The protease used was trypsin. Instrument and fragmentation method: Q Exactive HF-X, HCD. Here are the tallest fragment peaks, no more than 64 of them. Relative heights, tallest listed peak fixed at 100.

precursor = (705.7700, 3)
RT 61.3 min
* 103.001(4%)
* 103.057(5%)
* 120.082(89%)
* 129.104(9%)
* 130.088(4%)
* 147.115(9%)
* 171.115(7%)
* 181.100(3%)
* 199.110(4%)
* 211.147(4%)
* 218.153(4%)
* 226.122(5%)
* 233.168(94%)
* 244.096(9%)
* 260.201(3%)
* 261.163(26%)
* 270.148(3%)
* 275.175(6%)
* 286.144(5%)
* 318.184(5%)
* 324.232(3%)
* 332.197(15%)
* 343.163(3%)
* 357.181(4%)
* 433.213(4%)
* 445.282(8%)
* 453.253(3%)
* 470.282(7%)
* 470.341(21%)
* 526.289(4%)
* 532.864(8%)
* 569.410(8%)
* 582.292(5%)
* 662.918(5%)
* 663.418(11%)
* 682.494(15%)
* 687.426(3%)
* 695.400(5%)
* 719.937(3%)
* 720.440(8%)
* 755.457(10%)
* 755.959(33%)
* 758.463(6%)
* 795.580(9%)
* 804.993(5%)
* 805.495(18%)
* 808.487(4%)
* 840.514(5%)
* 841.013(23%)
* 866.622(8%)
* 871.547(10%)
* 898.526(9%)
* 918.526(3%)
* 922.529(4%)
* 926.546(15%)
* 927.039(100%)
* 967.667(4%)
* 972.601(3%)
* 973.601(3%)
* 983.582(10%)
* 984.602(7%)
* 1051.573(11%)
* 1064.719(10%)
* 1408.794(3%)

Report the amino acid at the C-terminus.
K, that is, lysine.

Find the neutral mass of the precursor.
It comes to 2114.288 Da, via (m/z − 1.00728) × 3.

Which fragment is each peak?
147.12	y1 +K
260.20	y2 +L
470.34	y4 +PL
569.41	y5 +V
682.49	y6 +I
795.58	y7 +I
866.62	y8 +A
967.67	y9 +T
1064.72	y10 +P
532.86	y10²⁺
470.28	b4
695.40	b6 +PQ
808.49	b7 +L
922.53	b8 +N
1051.57	b9 +E
526.29	b9²⁺
129.10	y1-H2O
130.09	y1-NH3

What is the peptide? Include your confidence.
KPLMPQLNEPTAIIVPLLK
Est. probability: 99%
Probably co-isolated: FLGDAVANPVRPFVAIIGGAK, 3+, precursor 704.75. Ions: y2 218.15, b2 261.16, y3 275.18, b3 318.18, y4 332.20, b4 433.21, y5 445.28, y10 972.60